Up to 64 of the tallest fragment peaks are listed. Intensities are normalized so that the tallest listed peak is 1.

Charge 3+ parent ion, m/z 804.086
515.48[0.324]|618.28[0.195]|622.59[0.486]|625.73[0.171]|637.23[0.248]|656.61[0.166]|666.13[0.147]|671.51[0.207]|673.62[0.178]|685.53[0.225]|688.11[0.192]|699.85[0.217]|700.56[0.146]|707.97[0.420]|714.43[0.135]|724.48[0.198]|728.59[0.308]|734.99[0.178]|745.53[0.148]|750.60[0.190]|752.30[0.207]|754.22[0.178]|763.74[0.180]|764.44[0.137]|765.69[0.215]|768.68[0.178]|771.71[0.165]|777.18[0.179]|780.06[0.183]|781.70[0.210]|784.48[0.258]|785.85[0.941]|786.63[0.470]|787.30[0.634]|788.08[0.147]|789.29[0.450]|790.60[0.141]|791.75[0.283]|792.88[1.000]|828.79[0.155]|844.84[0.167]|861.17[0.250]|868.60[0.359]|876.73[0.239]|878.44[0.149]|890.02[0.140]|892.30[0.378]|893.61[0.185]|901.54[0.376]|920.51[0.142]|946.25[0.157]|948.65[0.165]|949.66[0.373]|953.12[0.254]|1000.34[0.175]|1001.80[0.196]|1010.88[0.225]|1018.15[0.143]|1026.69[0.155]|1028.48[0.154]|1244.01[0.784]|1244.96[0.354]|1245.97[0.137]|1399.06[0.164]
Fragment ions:
  515.48 y5
  656.61 b11++
  699.85 b12++
  892.30 b17++
  948.65 b18++
  1026.69 b20++
Interpretation: LYQVEYAMEAISNAGAAIGVLAR (60%); alternatively another sequence or form (40%)
Measured neutral mass: 2409.236 Da

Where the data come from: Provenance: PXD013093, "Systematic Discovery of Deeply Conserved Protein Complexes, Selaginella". The sample was prepared from Selaginella moellendorffii. Experimental condition: run type: fraction series; material: green tissue; extract: native protein extract, size exclusion chromatography; fraction: SEC fraction 06. Cleaved with trypsin. Measurements were performed with Orbitrap Fusion Lumos as the instrument. Fragment tolerance: 0.5 m/z.